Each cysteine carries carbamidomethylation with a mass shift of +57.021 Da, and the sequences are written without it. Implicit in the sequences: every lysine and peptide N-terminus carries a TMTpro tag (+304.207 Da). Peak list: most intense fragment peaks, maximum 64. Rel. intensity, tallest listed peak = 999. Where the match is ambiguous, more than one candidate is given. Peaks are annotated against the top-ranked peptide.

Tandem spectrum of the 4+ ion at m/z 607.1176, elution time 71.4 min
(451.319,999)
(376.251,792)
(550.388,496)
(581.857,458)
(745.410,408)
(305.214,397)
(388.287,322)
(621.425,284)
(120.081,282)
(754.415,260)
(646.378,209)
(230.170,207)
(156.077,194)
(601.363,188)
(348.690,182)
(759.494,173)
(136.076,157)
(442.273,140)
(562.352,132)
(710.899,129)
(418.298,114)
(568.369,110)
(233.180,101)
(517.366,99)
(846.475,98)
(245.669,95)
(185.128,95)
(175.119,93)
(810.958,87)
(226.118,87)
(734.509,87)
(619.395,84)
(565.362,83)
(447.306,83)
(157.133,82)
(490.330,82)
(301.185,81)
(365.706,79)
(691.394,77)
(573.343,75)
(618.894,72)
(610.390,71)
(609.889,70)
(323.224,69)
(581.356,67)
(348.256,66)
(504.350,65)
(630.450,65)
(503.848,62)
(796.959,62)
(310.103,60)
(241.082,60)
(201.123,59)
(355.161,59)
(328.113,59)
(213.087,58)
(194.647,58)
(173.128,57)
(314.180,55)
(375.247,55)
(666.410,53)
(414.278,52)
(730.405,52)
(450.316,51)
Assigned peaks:
451.319 y1
550.388 y2
621.425 y3
734.509 y4
376.251 b1
601.363 b3
730.405 b4
581.857 b5^2+
646.378 b6^2+
710.899 b7^2+
754.415 b8^2+
810.958 b9^2+
846.475 b10^2+
573.343 b5-NH3^2+
745.410 b8-H2O^2+
348.256 a1
157.133 internal-LA-CO
173.128 internal-SL-CO
185.128 internal-LA
201.123 internal-SL
226.118 internal-PQ
355.161 internal-PQE
562.352 internal-EK
691.394 internal-EKE
305.214 cleaved tag
Suggested sequence: APQEKEESLALAVK, 99%
Mods: only the fixed ones; Theoretical neutral mass: 2424.4410 Da; Mass error: +0.1 ppm; Intensity explained: 59%; Bond coverage: 12 of 13; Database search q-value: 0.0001; Neutral mass: 2424.441 Da; Order taken from the database: P2-Q3

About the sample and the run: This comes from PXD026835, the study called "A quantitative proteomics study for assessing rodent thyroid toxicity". Sampled organism(s): Rattus norvegicus. Recorded for this sample: strain: Wistar (RjHan:WI), male; material: liver; fraction: 2. The peptides come from proteins digested with trypsin. The instrument was Q Exactive HF, and the fragmentation method was HCD.